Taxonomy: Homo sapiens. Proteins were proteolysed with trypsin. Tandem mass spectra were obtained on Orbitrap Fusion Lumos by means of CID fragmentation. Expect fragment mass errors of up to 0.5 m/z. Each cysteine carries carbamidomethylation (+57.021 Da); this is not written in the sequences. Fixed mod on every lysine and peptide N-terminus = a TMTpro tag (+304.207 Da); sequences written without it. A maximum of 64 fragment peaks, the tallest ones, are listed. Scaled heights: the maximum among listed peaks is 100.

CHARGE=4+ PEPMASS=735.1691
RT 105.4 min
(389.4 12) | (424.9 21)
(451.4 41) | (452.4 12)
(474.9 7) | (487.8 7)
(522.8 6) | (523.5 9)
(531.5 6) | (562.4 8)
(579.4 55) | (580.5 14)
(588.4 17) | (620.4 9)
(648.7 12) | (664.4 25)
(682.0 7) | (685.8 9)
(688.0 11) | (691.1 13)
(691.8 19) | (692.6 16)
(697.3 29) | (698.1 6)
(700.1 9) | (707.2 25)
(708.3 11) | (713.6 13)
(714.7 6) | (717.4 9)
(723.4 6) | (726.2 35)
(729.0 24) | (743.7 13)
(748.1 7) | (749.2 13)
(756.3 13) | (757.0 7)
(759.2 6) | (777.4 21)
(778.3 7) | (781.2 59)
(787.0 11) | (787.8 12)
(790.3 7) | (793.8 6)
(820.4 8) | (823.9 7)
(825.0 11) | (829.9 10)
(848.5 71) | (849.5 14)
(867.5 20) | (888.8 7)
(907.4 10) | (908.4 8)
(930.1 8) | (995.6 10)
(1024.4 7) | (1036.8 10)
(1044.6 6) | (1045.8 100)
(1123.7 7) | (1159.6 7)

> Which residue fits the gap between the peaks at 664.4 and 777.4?
A difference of 113.0 is observed; it matches leucine or isoleucine (L/I), residue mass 113.1.

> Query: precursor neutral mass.
2936.647 Da; that is (m/z − 1.00728) times 4.

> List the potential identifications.
1. IVFIAPTDQGTQTEALQQLQK (secure)

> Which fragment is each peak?
451.4 (y1), 452.4 (y1 13C), 474.9 (y5 2+), 531.5 (y6 2+), 562.4 (y2-NH3), 579.4 (y2), 580.5 (y2 13C), 664.4 (b3), 682.0 (y9 2+), 777.4 (b4), 778.3 (b4 13C), 820.4 (y4), 825.0 (y12 2+), 848.5 (b5), 849.5 (b5 13C), 930.1 (b15-H2O 2+), 995.6 (b16 2+), 1044.6 (y6-NH3), 1045.8 (y16 2+), 1123.7 (b18 2+)